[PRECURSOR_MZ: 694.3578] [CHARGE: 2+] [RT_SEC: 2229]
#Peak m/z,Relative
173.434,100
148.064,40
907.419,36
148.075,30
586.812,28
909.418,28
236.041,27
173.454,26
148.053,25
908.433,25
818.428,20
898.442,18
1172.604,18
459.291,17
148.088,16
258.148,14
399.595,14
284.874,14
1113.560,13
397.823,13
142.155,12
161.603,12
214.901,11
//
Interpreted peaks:
  459.291 y4
  818.428 y7 +TEE
  1172.604 y10 +PEK
  586.812 y10^2
  1113.560 b10
  258.148 y2-NH3
Peptide: TNPEKTEEALQK
Est. probability: 0.90
Formula: C58H98N16O23 | Calculated mass: 1386.6991 Da | Error: +1.4 ppm | Explained intensity: 20% | Bonds covered: 4 of 11 | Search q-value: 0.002 | Protein: F-actin-uncapping protein LRRC16A (Carmil1, Q6EDY6) | Location: 649-660 | Taxon: Mus musculus | Order not fixed by the main ion series: T1-N2, P3-K5, T6-E8, A9-L10, Q11-K12

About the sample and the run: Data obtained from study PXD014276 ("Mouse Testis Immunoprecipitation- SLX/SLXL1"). Derived from Mus musculus. Sample conditions: material: testis lysate; treatment: SLX/SLXL1 antibody immunoprecipitation. Digestion enzyme: trypsin. Spectra were acquired by HCD fragmentation.